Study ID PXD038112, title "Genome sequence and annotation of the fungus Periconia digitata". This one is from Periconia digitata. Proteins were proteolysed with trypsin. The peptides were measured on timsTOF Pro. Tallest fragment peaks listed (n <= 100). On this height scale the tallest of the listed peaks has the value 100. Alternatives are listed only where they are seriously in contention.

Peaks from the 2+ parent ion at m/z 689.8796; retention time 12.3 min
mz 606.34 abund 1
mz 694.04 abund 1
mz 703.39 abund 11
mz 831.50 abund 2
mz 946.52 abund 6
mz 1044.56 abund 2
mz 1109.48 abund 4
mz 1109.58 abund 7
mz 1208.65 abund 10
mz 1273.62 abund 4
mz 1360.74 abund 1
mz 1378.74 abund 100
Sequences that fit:
  AVVYDKPGTISTK [0.99]
Modifications: none
Elemental formula: C62H103N15O20
Calculated monoisotopic mass: 1377.7504 Da
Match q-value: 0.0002
Protein: Enoyl reductase (ER) domain-containing protein (PDIGIT_LOCUS1502, A0A9W4U6B1)
Protein's organism: Periconia digitata
Observed mass: 1377.745 Da
Stretches of unproven order: A1-V2, G8-I10, S11-K13
Fragment assignments: 606.34 (y6), 703.39 (y7), 831.50 (y8), 946.52 (y9), 1044.56 (b10), 1109.58 (y10), 1208.65 (y11), 1378.74 (precursor)